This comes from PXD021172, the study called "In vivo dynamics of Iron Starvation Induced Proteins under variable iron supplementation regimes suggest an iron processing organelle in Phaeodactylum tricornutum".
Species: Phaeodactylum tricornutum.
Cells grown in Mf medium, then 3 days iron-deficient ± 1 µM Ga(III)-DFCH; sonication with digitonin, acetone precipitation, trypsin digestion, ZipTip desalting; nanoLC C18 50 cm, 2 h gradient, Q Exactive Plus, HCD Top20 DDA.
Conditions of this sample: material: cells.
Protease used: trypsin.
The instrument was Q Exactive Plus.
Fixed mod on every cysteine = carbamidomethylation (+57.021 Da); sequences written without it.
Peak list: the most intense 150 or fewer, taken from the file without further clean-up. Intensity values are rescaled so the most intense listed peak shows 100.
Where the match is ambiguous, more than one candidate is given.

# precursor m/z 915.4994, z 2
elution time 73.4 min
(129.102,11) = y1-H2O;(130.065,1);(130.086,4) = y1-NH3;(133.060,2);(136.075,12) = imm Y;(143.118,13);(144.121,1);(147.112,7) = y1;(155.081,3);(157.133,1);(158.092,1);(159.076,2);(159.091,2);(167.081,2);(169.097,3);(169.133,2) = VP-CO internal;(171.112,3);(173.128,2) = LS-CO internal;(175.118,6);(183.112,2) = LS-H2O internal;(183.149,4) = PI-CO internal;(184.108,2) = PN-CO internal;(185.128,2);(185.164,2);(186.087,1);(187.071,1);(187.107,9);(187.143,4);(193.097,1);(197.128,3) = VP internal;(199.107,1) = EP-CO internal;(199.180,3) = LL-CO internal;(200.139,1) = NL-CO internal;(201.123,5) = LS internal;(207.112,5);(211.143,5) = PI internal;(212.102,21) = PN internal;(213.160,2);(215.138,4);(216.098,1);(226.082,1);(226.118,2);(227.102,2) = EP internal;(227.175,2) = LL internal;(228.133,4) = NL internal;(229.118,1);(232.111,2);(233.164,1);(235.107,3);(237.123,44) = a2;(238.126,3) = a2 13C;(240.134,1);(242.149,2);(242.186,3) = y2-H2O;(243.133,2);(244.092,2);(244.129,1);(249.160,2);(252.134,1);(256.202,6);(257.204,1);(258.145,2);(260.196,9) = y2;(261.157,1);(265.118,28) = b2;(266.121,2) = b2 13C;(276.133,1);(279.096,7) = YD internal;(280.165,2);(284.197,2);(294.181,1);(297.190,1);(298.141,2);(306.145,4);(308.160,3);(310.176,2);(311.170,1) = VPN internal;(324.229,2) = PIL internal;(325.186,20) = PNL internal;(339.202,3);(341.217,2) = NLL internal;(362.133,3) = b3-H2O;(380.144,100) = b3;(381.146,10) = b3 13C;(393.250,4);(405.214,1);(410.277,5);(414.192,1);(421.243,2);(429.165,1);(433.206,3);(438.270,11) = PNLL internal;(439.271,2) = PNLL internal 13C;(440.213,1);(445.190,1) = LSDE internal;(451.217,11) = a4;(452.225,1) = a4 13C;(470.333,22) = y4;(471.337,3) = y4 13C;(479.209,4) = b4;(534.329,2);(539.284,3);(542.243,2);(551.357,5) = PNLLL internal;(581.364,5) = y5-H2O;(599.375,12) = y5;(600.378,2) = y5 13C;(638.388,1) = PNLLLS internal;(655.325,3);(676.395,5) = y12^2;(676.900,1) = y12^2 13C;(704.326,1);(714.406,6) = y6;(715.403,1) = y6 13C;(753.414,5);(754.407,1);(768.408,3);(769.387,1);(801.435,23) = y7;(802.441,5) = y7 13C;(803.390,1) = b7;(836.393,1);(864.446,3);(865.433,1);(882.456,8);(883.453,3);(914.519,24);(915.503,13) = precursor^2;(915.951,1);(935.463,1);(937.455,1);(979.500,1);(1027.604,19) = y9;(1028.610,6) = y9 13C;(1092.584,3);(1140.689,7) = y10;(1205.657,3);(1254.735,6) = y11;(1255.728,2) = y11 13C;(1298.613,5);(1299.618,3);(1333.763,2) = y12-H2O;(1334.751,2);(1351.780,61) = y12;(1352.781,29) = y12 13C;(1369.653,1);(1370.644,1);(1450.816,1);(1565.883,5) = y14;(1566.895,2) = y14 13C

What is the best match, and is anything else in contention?
TYDVPNLLLSDEPILK (confidence 99%)

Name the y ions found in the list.
y1, y2, y4, y5, y6, y7, y9, y10, y11, y12 and y14.

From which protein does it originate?
Nucleosome assembly protein (PTTT1_LOCUS4359, A0A8J9S2E6), residues 185 to 200.

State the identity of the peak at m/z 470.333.
m/z 470.333 is y4: the last 4 residues (PILK), charge 1+.